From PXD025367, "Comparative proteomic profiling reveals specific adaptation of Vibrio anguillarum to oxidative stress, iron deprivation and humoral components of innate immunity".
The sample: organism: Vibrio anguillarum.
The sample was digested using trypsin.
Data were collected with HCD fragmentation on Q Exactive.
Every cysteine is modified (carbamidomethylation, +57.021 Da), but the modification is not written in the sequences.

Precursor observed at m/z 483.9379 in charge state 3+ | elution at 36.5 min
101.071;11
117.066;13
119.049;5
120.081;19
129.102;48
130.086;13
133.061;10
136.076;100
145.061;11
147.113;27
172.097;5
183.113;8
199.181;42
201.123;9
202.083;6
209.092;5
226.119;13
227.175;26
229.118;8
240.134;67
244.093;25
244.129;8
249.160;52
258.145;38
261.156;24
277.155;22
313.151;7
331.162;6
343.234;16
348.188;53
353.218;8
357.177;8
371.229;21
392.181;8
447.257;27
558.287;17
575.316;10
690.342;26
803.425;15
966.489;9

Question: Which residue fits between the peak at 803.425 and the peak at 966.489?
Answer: It works out to 163.064, which fits tyrosine (Y) (residue mass 163.063).

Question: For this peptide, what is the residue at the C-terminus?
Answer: Lysine [K].

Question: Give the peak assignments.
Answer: 147.113 y1 +K, 261.156 y2 +N, 348.188 y3 +S, 447.257 y4 +V, 575.316 y5 +Q, 690.342 y6 +D, 803.425 y7 +L, 966.489 y8 +Y, 145.061 b2 +GS, 258.145 b3 +L, 371.229 b4 +I, 129.102 y1-H2O, 130.086 y1-NH3, 244.129 y2-NH3, 331.162 y3-NH3, 558.287 y5-NH3, 240.134 b3-H2O, 353.218 b4-H2O, 117.066 a2, 343.234 a4, 183.113 SL-H2O internal, 199.181 LI-CO internal, 201.123 SL internal, 202.083 SN internal, 227.175 LI internal, 229.118 LD internal, 244.093 DQ internal, 249.160 IY-CO internal, 277.155 IY internal, 357.177 LDQ internal, 392.181 YLD internal, 101.071 imm Q, 136.076 imm Y

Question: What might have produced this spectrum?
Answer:
1) GSLIIYLDQVSNK (secure, 99%)

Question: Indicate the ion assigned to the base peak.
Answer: m/z 136.076 is due to imm Y, that is, the immonium ion of tyrosine.

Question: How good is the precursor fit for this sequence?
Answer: +3.0 ppm, based on a calculated m/z of 483.9364.

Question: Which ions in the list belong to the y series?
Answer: y1, y2, y3, y4, y5, y6, y7 and y8.